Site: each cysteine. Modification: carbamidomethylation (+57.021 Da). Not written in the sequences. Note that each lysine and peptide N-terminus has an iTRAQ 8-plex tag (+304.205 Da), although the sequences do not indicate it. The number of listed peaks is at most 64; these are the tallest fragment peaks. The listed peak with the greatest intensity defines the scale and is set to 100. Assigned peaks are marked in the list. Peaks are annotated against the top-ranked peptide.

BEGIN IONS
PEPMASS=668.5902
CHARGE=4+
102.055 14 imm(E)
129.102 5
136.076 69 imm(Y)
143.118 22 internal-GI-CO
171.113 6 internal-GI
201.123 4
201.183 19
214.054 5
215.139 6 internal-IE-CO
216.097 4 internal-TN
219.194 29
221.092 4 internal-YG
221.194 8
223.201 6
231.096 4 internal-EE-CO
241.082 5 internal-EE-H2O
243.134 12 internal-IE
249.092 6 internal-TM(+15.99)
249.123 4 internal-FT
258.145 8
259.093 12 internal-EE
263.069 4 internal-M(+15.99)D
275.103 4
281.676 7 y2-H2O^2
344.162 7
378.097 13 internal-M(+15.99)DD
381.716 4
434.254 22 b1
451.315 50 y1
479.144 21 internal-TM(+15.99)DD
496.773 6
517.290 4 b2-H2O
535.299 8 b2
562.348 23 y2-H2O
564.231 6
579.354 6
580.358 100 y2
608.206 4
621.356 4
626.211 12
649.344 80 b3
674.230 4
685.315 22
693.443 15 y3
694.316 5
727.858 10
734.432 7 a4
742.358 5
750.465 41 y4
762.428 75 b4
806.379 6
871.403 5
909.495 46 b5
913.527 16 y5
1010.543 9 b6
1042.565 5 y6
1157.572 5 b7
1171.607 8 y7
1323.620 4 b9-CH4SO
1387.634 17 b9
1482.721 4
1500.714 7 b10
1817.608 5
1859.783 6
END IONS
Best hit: ETNIFTM(+15.99)DDIEEYGIEK
Estimated confidence: high, 99%
Modifications: oxidation on M7; Share of listed intensity explained: 78%; Bond coverage: 15 of 16; Neutral mass: 2670.332 Da

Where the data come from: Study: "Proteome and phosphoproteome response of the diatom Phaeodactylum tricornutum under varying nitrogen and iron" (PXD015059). Source organism: Phaeodactylum tricornutum. The sample: material: cells; fraction: fraction 2. The peptides were measured on LTQ Orbitrap Velos.